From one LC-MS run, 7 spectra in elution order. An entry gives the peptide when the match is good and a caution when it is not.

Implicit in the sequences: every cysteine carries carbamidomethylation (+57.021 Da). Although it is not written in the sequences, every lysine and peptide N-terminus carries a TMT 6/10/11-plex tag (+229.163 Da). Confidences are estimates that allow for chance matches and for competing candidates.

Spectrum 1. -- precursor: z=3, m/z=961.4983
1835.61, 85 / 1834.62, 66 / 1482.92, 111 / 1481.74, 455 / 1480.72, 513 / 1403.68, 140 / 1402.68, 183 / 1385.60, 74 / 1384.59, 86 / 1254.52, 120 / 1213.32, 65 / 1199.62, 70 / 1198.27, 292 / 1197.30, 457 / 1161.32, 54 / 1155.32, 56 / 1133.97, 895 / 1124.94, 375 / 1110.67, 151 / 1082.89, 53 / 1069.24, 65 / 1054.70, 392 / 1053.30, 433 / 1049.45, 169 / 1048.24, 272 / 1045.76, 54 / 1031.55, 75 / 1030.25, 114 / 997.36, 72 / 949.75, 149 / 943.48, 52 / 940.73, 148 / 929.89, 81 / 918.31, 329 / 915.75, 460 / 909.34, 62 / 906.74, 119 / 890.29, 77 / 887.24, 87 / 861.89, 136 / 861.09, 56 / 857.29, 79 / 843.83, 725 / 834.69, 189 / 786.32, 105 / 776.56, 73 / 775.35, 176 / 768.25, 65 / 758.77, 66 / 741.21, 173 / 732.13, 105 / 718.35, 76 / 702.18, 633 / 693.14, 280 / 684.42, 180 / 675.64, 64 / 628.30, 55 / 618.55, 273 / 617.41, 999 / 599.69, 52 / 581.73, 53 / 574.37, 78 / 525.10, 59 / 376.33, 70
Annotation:
376.33 → y1
617.41 → y4
718.35 → y5
775.35 → y6
890.29 → y7
1048.24 → y9
1402.68 → y13
702.18 → y13^2
758.77 → y14^2
843.83 → y16^2
887.24 → y17^2
915.75 → y18^2
1155.32 → y23^2
574.37 → b4
857.29 → b7
1053.30 → b9
1110.67 → b10
1197.30 → b11
684.42 → b13^2
1480.72 → b14
741.21 → b14^2
861.89 → b17^2
918.31 → b18^2
1054.70 → b21^2
1082.89 → b22^2
1133.97 → b23^2
1254.52 → b26^2
1031.55 → y9-NH3
1384.59 → y13-H2O
732.13 → b14-H2O^2
693.14 → y13-H2O^2 or y13-NH3^2
834.69 → y16-H2O^2 or y16-NH3^2
906.74 → y18-H2O^2 or y18-NH3^2
618.55 → y4 13C
1198.27 → b11 13C
1385.60 → y13-H2O 13C
1403.68 → y13 13C
1481.74 → b14 13C
Top hit: GETGP(ox)P(ox)GPVGSP(ox)GLP(ox)GAIGTDGTP(ox)GAK (0.55) or GETGPP(ox)GP(ox)VGSP(ox)GLP(ox)GAIGTDGTP(ox)GAK (0.15)

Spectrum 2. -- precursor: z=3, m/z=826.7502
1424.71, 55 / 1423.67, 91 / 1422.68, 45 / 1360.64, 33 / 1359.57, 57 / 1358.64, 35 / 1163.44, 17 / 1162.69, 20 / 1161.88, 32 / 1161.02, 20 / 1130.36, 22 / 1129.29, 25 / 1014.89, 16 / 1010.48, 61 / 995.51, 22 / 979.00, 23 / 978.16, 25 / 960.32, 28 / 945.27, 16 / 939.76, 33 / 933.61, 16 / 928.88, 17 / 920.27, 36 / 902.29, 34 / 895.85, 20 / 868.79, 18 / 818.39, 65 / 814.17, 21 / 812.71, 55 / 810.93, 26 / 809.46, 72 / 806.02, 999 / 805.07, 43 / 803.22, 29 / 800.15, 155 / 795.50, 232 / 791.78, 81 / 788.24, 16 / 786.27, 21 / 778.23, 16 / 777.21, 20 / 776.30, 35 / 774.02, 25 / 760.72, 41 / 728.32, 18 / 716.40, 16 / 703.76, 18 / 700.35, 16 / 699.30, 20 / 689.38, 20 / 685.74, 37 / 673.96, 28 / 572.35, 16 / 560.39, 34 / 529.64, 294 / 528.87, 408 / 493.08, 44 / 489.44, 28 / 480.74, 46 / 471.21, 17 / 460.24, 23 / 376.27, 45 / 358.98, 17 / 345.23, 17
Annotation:
376.27 → y1
489.44 → y2
689.38 → y4
1422.68 → y10
805.07 → y12^2
1010.48 → y16^2
345.23 → b1
716.40 → b4
528.87 → b8^2
995.51 → b16^2
795.50 → b5-H2O
Top hit: DNTRPGAN(deam)SPEM(ox)WSEAIK (0.70) or DN(deam)TRPGANSPEM(ox)WSEAIK (0.25)

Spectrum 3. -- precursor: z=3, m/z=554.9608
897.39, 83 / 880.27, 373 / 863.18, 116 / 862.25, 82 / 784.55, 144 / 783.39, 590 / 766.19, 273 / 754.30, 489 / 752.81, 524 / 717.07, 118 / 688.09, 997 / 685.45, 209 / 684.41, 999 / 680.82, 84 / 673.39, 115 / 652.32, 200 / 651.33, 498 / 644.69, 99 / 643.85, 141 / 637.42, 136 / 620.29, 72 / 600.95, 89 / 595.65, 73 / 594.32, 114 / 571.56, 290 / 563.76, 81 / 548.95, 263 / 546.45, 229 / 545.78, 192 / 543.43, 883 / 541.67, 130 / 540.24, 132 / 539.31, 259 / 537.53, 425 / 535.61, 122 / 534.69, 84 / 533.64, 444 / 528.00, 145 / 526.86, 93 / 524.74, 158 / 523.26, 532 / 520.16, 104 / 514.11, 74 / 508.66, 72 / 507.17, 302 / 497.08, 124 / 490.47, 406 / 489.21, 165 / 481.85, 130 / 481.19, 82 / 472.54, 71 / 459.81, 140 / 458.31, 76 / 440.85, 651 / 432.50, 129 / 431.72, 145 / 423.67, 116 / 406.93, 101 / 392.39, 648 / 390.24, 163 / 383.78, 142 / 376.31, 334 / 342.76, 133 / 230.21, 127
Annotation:
390.24 → y3
594.32 → y5
651.33 → y6
766.19 → y7
383.78 → y7^2
880.27 → y8
440.85 → y8^2
490.47 → y9^2
458.31 → b2
684.41 → b4
783.39 → b5
897.39 → b6
507.17 → b7^2
535.61 → b8^2
563.76 → b9^2
637.42 → b10^2
680.82 → b11^2
520.16 → y4-NH3
543.43 → a3
652.32 → y6 13C
685.45 → b4 13C
784.55 → b5 13C
Top hit: IDILVNN(deam)GGM(ox)SQR (0.98)
Calculated mass: 1661.8610 Da | Matched intensity: 43% | Residues the ladder does not order: I1-D2, Q12-R13

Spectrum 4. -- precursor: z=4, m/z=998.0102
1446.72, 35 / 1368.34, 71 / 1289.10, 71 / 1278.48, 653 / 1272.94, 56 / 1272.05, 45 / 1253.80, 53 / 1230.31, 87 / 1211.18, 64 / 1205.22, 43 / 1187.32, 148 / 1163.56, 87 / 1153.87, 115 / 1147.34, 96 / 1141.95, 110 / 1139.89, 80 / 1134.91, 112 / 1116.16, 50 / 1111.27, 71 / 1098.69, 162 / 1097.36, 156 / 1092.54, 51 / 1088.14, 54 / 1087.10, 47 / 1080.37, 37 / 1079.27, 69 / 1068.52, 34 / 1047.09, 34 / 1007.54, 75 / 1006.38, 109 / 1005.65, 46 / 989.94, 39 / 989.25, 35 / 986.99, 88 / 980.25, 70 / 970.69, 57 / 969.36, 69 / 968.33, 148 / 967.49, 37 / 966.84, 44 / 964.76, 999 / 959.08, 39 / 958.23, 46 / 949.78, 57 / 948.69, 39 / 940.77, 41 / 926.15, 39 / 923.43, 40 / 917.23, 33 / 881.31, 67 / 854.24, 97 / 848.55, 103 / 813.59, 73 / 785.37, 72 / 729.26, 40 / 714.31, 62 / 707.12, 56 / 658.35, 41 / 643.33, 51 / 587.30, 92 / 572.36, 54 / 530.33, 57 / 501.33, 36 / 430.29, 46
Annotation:
530.33 → y3
587.30 → y4
658.35 → y5
729.26 → y6
968.33 → y9
1097.36 → y10
1047.09 → y19^2
1147.34 → y21^2
1139.89 → y33^3
1163.56 → y34^3
430.29 → b2
501.33 → b3
572.36 → b4
643.33 → b5
714.31 → b6
785.37 → b7
848.55 → b16^2
1006.38 → b19^2
1141.95 → b22^2
964.76 → b27^3
1153.87 → b34^3
854.24 → y15^2 or y8-NH3
Top hit: AEAAAAAMATPARPGEAEDAAERPLQDEPAAAAGPGK picked at isotope +1 (0.45) or AEAAAAAMATPARPGEAEDAAERPLQ(deam)DEPAAAAGPGK (0.30) or AEAAAAAMATPAR(cit)PGEAEDAAERPLQDEPAAAAGPGK (0.05)

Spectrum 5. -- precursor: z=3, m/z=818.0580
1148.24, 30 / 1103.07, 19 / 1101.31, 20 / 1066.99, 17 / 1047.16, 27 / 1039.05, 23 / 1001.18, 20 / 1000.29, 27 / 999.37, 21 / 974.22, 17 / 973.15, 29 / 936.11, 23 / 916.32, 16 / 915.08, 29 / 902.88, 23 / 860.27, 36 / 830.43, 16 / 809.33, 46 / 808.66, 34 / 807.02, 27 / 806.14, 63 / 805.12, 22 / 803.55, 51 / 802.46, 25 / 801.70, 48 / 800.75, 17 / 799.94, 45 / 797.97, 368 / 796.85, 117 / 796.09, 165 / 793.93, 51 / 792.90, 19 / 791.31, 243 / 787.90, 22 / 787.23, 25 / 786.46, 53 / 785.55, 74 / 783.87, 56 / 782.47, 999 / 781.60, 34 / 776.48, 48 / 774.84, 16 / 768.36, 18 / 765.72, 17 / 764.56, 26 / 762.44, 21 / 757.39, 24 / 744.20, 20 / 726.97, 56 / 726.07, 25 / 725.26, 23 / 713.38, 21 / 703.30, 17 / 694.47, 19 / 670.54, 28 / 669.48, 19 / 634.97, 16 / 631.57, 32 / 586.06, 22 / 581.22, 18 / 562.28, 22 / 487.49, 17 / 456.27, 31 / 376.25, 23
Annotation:
796.09 → y14^2
1047.16 → y18^2
713.38 → b4
860.27 → b5
Top hit: EPPCFLQCFQGGM(ox)VVHSGR picked at isotope +1 (0.45)

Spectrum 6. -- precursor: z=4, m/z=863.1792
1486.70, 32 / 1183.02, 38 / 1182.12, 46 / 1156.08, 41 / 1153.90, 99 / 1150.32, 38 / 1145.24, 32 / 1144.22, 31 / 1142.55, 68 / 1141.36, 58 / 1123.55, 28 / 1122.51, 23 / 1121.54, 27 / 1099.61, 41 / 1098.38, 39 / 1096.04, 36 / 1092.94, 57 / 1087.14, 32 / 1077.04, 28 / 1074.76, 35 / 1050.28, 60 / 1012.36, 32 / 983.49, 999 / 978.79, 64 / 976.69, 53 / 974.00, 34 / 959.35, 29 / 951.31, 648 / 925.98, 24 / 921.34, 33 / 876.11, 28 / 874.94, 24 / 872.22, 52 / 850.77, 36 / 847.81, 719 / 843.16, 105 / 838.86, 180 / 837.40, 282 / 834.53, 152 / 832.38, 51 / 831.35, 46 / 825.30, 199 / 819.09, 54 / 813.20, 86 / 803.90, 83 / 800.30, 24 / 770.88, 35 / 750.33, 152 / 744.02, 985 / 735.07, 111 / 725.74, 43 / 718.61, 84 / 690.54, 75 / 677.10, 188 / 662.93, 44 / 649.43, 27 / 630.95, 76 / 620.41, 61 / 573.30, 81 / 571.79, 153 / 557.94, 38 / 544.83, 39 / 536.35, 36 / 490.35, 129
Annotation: no ion series assigned
Top hit: unknown

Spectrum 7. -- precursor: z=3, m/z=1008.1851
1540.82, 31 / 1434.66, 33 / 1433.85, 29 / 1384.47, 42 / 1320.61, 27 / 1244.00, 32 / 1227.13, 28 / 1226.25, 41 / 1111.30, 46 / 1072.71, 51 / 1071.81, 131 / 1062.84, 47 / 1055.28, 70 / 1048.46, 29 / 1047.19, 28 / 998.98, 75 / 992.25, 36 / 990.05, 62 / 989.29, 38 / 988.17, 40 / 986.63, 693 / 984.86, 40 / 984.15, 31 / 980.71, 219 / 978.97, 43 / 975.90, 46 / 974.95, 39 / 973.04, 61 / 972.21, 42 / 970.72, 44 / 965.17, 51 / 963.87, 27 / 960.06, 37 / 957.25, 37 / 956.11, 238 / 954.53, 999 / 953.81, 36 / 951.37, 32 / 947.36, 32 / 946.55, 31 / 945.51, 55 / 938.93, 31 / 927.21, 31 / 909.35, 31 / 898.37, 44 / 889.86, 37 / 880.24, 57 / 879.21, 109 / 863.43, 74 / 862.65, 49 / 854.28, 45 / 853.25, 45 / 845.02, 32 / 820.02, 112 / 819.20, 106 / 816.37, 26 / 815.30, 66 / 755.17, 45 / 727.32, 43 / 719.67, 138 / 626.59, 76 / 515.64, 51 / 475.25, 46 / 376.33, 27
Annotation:
879.21 → y7
978.97 → y18^2
719.67 → b11^2
755.17 → b12^2
819.20 → b13^2
956.11 → b16^2
1071.81 → b18^2
980.71 → a6
880.24 → y7 13C
Top hit: KGPPLGGGEGEAESADTMPFVM(ox)LTR picked at isotope +1 (0.60) or KGPPLGGGEGEAESADTM(ox)PFVMLTR picked at isotope +1 (0.20) or KGPPLGGGEGEAESADTMP(ox)FVMLTR picked at isotope +1 (0.10)

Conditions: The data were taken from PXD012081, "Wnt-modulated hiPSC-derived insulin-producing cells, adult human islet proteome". The sample derives from Homo sapiens. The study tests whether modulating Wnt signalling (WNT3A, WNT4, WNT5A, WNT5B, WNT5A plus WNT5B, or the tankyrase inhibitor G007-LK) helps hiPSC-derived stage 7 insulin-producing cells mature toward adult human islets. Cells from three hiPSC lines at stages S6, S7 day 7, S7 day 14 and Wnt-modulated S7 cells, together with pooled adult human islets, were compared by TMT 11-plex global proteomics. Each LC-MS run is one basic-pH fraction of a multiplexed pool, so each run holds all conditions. Experimental condition: run type: fraction series; material: hiPSC-derived pancreatic endocrine cells and adult pancreatic islets (mixed in TMT pool); extract: basic pH reversed-phase peptide fraction. Proteolysis was carried out with trypsin. The measurements used Orbitrap Fusion as the mass spectrometer and CID for fragmentation. The fragment scans are low resolution (about ±0.5 m/z).